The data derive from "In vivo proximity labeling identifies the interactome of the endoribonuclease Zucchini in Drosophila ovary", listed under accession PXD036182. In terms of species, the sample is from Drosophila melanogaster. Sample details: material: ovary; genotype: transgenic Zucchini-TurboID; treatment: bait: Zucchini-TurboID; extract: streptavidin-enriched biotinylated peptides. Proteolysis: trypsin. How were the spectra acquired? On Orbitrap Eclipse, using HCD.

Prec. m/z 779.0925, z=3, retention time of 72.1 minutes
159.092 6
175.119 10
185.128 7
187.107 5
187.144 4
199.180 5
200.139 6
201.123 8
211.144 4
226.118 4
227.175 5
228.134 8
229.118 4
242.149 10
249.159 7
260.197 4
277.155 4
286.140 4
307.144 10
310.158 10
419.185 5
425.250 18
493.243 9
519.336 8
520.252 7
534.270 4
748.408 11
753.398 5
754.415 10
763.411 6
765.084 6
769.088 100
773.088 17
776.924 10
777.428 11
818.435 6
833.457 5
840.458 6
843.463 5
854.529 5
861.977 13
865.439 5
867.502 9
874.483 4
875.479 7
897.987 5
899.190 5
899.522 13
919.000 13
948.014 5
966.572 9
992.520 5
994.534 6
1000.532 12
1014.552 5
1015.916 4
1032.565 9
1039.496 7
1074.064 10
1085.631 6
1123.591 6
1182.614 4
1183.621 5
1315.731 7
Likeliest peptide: (+57.02)-IGLNSKMPSRFPPVVFYTPK
Posterior probability: 0.35
Measured neutral mass: 2334.256 Da
Peak annotations: 754.415 [y6+], 833.457 [y14++], 228.134 [b2+], 1074.064 [y19-H2O++], 1123.591 [b10-H2O+], 200.139 [a2+], 773.088 [precursor-H2O+++]